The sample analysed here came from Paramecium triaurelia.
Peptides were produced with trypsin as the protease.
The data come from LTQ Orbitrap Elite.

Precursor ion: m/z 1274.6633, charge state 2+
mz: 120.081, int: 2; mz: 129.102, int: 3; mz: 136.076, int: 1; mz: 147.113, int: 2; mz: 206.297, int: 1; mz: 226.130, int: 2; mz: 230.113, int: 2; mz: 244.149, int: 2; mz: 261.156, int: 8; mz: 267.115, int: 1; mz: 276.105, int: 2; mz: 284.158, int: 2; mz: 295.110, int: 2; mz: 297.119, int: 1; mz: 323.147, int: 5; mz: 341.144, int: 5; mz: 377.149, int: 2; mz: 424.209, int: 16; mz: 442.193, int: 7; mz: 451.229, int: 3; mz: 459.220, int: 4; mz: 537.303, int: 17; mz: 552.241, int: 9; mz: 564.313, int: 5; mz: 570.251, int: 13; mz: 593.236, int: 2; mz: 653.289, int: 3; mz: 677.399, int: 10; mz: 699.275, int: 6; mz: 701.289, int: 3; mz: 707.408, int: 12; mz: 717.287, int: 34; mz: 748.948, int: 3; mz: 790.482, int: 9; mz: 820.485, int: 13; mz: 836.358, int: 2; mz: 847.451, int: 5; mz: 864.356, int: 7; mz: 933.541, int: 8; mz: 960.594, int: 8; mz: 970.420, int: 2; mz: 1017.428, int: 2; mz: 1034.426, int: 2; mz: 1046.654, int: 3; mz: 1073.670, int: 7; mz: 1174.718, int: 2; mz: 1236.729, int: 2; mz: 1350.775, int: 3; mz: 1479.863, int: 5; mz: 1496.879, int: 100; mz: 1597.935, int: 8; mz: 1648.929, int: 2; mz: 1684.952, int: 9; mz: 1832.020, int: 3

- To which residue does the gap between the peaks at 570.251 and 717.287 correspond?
  Spacing 147.036 -> methionine (M) with oxidation, residue mass 147.035.

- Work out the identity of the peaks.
  147.11	y1
261.16	y2
537.30	y4
707.41	y6
820.49	y7
1046.65	y9
1174.72	y10
1496.88	y13
748.95	y13²⁺
1597.94	y14
1684.95	y15
1832.02	y16
341.14	b3
442.19	b4
570.25	b5
717.29	b6
864.36	b7
129.10	y1-H2O
1479.86	y13-NH3
552.24	b5-H2O
653.29	b6-CH4SO
699.28	b6-H2O
1034.43	b9-H2O
836.36	a7
230.11	int. TQ
267.12	int. M[Oxidation]F-CO
295.11	int. M[Oxidation]F
377.15	int. TQM[Oxidation]
451.23	int. PPQQ
459.22	int. TQTQ
564.31	int. PPQQL
677.40	int. PPQQLI
120.08	immonium F
136.08	immonium Y

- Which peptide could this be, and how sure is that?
  #1 [Gln->pyro-Glu]-QTQTQM[Oxidation]FSTPPQQLILGIIYNK (confident)

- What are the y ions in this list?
  y1, y2, y4, y6, y7, y9, y10, y13, y14, y15 and y16.

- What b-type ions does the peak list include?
  b3, b4, b5, b6 and b7.